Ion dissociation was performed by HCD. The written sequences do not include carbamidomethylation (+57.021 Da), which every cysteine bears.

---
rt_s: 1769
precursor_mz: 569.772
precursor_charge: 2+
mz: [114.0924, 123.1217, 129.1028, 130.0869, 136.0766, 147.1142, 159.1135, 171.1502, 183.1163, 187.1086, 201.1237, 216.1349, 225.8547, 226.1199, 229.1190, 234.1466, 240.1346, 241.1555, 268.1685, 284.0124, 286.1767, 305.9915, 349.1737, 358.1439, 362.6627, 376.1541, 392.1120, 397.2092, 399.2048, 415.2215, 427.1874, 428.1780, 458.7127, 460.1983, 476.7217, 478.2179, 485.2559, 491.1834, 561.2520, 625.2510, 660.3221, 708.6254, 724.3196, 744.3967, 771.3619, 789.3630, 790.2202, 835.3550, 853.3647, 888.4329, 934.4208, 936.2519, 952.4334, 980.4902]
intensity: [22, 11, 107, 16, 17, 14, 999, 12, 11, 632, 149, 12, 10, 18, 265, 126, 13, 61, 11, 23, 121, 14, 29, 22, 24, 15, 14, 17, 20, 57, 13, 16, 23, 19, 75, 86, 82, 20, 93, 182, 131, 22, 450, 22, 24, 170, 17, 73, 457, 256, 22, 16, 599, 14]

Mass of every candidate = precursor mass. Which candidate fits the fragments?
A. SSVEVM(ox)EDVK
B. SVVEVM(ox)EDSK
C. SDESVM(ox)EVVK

B, SVVEVM(ox)EDSK.

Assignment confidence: 99%
Fragment assignments: [(129.1028, "y1-H2O"), (130.0869, "y1-NH3"), (147.1142, "y1"), (159.1135, "a2"), (187.1086, "b2"), (201.1237, "int VE-CO"), (216.1349, "y2-H2O"), (229.1190, "int VE"), (234.1466, "y2"), (268.1685, "b3-H2O"), (286.1767, "b3"), (349.1737, "y3"), (358.1439, "int EVM(ox)-H2O"), (362.6627, "y6^2+"), (376.1541, "int EVM(ox)"), (392.1120, "int M(ox)ED"), (397.2092, "b4-H2O"), (415.2215, "b4"), (427.1874, "y7^2+"), (460.1983, "y4-H2O"), (476.7217, "y8^2+"), (478.2179, "y4"), (491.1834, "int VM(ox)ED"), (561.2520, "precursor-NH3^2+"), (625.2510, "y5"), (660.3221, "y6-CH4SO"), (724.3196, "y6"), (789.3630, "y7-CH4SO"), (835.3550, "y7-H2O"), (853.3647, "y7"), (888.4329, "y8-CH4SO"), (934.4208, "y8-H2O"), (952.4334, "y8")]